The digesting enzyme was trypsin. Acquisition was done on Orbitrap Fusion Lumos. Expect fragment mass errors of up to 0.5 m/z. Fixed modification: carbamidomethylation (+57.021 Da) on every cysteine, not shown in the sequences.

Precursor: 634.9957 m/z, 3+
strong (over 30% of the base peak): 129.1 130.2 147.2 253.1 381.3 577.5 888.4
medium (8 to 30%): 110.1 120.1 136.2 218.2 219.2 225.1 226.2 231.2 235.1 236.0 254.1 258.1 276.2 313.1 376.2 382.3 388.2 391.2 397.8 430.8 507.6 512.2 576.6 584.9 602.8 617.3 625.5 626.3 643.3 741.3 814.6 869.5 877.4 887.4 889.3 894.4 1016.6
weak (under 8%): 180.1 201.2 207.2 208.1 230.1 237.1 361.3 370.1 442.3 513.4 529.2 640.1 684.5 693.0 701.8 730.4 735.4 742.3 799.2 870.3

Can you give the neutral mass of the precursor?
That works out to 1901.965 Da: (m/z − 1.00728) × 3.

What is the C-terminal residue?
K (lysine).

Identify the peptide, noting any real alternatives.
FKDNTEPGHFQTLLQK - 0.99

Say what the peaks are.
y_1 (147.2), y_3 (388.2), y_6 (730.4), y_7 (877.4), y_8^2 (507.6), y_10^2 (584.9), y_14^2 (814.6), b_2 (276.2), b_3 (391.2), b_4^2 (253.1), b_6 (735.4), b_12^2 (701.8), y_1-H2O (129.1), b_12-H2O^2 (693.0), b_2-H2O or y_2-NH3 (258.1), H immonium (110.1), F immonium (120.1)

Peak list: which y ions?
y1, y3, y6, y7, y8, y10 and y14.